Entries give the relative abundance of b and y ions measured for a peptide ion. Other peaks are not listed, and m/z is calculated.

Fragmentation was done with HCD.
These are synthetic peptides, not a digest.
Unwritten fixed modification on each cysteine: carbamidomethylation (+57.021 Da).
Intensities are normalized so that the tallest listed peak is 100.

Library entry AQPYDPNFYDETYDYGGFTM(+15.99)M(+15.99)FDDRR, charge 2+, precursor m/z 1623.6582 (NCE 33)
175.119 59 y(1)
200.103 15 b(2)
331.220 100 y(2)
446.247 40 y(3)
933.410 9 b(8)
1096.473 3 b(9)
1211.500 4 b(10)